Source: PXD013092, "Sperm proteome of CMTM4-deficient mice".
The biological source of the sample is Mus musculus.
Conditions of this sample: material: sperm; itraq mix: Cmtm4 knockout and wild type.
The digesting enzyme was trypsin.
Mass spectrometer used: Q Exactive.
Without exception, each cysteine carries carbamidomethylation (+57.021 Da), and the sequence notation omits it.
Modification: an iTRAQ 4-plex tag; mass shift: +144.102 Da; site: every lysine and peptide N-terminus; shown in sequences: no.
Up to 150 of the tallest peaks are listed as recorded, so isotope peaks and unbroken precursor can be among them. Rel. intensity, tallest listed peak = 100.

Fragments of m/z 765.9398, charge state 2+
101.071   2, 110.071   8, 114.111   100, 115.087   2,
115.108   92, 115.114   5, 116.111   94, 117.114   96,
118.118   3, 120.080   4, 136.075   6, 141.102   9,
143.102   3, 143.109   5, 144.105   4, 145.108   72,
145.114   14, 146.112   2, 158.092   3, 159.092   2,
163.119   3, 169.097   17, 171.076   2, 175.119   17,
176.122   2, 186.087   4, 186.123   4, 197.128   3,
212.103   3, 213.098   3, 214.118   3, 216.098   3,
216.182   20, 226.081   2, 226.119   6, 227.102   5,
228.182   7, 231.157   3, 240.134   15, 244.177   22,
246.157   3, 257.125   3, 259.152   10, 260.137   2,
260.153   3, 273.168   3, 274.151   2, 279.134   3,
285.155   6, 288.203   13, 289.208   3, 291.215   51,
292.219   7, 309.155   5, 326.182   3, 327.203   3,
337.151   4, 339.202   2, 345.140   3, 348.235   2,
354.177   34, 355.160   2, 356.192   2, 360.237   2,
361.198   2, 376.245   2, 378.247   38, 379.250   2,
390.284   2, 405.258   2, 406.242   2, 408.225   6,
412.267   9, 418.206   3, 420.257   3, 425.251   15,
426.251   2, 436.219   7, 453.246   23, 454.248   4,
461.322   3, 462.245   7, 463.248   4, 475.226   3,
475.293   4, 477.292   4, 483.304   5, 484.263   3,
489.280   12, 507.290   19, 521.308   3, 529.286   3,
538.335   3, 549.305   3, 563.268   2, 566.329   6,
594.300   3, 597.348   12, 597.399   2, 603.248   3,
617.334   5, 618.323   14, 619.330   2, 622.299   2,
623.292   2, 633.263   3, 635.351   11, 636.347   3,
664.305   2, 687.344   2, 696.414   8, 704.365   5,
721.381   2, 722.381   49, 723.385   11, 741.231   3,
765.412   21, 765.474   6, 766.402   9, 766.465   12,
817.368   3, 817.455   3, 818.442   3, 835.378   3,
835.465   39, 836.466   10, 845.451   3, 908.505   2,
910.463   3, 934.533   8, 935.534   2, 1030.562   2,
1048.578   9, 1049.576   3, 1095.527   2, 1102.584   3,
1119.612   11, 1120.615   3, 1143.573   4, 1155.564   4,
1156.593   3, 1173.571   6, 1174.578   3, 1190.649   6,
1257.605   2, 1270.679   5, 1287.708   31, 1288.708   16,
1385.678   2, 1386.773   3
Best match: VPAANVLSQESK
Chance of being right: 99%
Could also be: none close
Calculated monoisotopic mass: 1529.8657 Da
Precursor mass error: -0.4 ppm
Bond coverage: 11 of 11
From protein: Isovaleryl-CoA dehydrogenase, mitochondrial (Ivd, Q9JHI5)
Location: 261-272
Organism: Mus musculus
Fragment matches:
  114.111 tag reporter
  117.114 tag reporter
  116.111 tag reporter
  115.108 tag reporter
  145.108 tag ion
  291.215 y1
  722.381 y5
  835.465 y6
  378.247 y2
  354.177 PAAN internal
  1287.708 y11
  453.246 PAANV internal
  244.177 b1
  216.182 a1
  507.290 y3
  169.097 PA internal
  1288.708 y11 isotope
  240.134 PAA internal
  618.323 y4-NH3
  597.348 b5
  489.280 y3-H2O
  635.351 y4
  723.385 y5 isotope
  1119.612 y9
  836.466 y6 isotope
  412.267 b3
  141.102 PA-CO internal
  1048.578 y8
  696.414 b6
  934.533 y7
  292.219 y1 isotope
  1190.649 y10
  285.155 ANV internal
  566.329 PAANVL internal
  1270.679 y11-NH3
  115.114 tag reporter
  617.334 y4-H2O
  483.304 b4
  704.365 y5-H2O
  186.087 AN internal
  454.248 PAANV internal isotope
  186.123 NV-CO internal
  817.455 y6-H2O
  1049.576 y8 isotope
  158.092 AN-CO internal
  1120.615 y9 isotope
  257.125 AAN internal
  118.118 tag reporter isotope
  345.140 SQE internal
  327.203 NVL internal
  1102.584 y9-NH3
  214.118 NV internal
  216.098 SQ internal
  818.442 y6-NH3
  1030.562 y8-H2O
  935.534 y7 isotope
  379.250 y2 isotope
  360.237 y2-H2O
  101.071 imm Q
  619.330 y4-NH3 isotope
  146.112 tag ion isotope
  356.192 AANV internal